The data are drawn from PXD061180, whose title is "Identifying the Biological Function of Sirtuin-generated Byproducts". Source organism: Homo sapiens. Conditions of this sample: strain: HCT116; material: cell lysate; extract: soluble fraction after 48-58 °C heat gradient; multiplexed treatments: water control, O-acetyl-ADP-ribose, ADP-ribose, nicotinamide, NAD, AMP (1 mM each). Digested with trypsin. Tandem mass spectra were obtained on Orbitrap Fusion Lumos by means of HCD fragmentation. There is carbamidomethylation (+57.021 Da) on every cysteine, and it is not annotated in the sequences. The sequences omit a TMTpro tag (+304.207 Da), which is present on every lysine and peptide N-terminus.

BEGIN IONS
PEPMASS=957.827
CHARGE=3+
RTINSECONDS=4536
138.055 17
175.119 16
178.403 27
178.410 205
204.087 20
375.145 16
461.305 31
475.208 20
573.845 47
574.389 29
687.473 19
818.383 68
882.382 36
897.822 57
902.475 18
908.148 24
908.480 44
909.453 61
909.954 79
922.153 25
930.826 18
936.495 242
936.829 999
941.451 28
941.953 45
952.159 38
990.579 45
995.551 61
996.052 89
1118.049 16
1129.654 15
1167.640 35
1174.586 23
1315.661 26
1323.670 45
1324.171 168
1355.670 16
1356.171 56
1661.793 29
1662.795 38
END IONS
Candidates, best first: {"GVILTSDRPGVFSAGLDLTEM[+15.9949]CGR": "90%"}
Mods: oxidation on M21
Elemental formula: C116[13C]7H204N32[15N]2O40S2
Intensity explained: 36%
Bond coverage: 7 of 23
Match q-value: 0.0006
Source protein: Enoyl-CoA delta isomerase 1, mitochondrial (ECI1, P42126)
Residues: 93-116
Precursor neutral mass: 2870.459 Da
Stretches of unproven order: G1-V2, T5-D7, P9-D17, L18-G23
Fragment annotation:
  175.119 y1 +R
  882.382 y7
  941.451 y17^2
  461.305 b2 +GV
  574.389 b3 +I
  687.473 b4 +L
  990.579 b7 +TSD
  573.845 b8^2 +R
  995.551 b17^2
  375.145 y3-NH3
  475.208 y4-CH4SO
  818.383 y7-CH4SO
  1661.793 y16-CH4SO
  909.453 y17-CH4SO^2
  1129.654 b8-NH3
  936.495 precursor-CH4SO^3
  952.159 precursor-NH3^3
  909.954 y17-CH4SO^2+i
  941.953 y17^2+i
  996.052 b17^2+i
  1662.795 y16-CH4SO+i